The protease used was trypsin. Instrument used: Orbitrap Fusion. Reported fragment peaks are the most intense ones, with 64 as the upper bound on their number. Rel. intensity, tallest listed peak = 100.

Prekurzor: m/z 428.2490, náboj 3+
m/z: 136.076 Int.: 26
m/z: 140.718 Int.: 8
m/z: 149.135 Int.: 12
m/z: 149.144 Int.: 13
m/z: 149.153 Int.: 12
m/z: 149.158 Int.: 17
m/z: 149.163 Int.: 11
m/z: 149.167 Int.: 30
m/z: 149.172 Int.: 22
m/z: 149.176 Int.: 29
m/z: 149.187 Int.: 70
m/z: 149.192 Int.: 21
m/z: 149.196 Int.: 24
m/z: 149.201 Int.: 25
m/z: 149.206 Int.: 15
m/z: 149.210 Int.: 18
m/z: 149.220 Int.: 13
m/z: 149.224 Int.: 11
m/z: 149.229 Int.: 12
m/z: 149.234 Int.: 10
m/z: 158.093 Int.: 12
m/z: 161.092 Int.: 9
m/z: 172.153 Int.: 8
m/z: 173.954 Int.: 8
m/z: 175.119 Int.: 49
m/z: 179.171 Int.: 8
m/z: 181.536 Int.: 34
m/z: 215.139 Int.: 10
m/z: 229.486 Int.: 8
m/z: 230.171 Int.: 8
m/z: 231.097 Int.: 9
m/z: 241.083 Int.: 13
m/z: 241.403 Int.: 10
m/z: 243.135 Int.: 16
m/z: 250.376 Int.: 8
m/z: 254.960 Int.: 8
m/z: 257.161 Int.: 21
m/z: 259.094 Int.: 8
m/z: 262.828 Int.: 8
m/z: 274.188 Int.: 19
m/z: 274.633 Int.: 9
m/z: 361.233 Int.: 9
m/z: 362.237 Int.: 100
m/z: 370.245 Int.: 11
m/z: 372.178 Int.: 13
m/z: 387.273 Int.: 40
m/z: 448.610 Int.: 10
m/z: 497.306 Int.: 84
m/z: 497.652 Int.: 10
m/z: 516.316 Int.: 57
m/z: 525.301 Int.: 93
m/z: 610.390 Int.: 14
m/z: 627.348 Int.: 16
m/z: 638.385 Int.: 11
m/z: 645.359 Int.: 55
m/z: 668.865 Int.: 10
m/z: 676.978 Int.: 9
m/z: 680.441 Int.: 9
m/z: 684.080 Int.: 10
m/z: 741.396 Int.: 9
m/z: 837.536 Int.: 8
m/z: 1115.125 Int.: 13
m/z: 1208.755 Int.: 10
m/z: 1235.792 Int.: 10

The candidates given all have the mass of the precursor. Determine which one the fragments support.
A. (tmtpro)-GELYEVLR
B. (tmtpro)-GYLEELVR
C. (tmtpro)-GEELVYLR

Answer: B
Matched b and y ions: 4 for A, 8 for B and 2 for C.

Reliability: 0.99
What each peak is:
* 136.08 = imm. Y
* 158.09 = y1-NH3
* 175.12 = y1
* 215.14 = int(LE-CO)
* 231.10 = int(EE-CO)
* 241.08 = int(EE-H2O)
* 243.14 = int(LE)
* 257.16 = y2-NH3
* 259.09 = int(EE)
* 274.19 = y2
* 362.24 = b1
* 370.25 = y3-NH3
* 372.18 = int(LEE)
* 387.27 = y3
* 497.31 = a2
* 516.32 = y4
* 525.30 = b2
* 610.39 = a3
* 627.35 = y5-H2O
* 638.39 = b3
* 645.36 = y5